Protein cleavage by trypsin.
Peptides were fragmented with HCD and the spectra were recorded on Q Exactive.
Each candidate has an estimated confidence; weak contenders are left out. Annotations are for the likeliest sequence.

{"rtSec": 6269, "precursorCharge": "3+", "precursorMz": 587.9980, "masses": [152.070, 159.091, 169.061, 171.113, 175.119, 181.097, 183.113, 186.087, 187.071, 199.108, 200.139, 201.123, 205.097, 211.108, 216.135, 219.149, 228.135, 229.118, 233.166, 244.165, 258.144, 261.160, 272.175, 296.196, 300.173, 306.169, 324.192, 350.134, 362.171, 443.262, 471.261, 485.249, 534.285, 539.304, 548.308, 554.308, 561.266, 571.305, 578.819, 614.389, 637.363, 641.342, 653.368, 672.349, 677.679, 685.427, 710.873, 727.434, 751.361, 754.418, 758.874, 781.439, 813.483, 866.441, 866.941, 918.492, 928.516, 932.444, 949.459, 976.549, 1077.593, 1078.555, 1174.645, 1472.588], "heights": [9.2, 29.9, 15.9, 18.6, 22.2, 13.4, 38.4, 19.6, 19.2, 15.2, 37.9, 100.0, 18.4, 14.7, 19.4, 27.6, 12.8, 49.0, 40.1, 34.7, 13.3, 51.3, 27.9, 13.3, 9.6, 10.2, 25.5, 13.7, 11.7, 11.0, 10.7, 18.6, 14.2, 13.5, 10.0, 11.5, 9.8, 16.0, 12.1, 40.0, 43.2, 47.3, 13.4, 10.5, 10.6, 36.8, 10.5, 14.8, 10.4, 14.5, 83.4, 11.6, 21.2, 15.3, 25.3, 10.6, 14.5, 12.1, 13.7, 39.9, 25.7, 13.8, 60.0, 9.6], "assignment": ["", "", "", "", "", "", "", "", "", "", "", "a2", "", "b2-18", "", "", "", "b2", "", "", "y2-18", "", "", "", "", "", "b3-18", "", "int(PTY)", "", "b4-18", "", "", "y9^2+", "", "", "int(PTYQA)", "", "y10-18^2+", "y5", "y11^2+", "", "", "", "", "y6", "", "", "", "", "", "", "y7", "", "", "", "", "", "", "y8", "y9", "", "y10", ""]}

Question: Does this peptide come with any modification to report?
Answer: Nope.

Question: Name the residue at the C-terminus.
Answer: Lysine (K).

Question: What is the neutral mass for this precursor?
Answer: M = (m/z − 1.00728) × 3 = 1760.972 Da.

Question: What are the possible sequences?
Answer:
1. EVIFVPTYQAPLKEK (prob. 0.99)

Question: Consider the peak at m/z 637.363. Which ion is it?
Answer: The peak at m/z 637.363 is the ion y11^2+, which here means the last 11 residues (VPTYQAPLKEK), charge 2+.

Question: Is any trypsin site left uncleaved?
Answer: 1, after K13.